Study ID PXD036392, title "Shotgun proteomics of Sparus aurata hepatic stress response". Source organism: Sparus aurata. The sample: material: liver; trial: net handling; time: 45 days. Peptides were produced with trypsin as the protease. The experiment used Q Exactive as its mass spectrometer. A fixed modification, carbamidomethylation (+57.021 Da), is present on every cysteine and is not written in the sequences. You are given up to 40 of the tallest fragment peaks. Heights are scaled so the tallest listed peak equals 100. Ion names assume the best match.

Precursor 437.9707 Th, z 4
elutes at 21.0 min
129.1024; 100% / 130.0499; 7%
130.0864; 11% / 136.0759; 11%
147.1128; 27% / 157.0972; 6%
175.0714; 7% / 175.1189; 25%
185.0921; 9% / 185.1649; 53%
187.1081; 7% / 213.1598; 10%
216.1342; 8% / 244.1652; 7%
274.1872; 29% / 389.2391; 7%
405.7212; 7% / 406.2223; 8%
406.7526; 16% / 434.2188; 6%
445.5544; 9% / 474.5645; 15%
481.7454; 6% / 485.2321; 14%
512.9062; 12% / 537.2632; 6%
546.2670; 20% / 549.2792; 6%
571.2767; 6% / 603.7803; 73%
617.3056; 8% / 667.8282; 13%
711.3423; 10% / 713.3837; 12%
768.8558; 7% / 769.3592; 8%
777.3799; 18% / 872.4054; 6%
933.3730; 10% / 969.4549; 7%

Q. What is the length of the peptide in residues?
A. It has 15 residues.

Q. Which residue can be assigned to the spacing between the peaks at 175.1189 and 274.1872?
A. A difference of 99.0683 is observed; it matches valine (V), residue mass 99.0684.

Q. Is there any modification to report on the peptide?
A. Modifications to report: none.

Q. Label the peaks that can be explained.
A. [(175.1189, "y1"), (185.1649, "a2"), (213.1598, "b2"), (216.1342, "int(SK)"), (274.1872, "y2"), (445.5544, "y11^3"), (474.5645, "y12^3"), (481.7454, "y8^2"), (512.9062, "y13^3"), (537.2632, "y9-H2O^2"), (546.2670, "y9^2"), (603.7803, "y10^2"), (667.8282, "y11^2"), (711.3423, "y12^2"), (768.8558, "y13^2"), (769.3592, "y13^2 iso1")]

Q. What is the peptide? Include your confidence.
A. LVDSKDECSGRVEVR, probability 99%

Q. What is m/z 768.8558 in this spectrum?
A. The ion y13^2 accounts for m/z 768.8558: the last 13 residues (DSKDECSGRVEVR), charge 2+.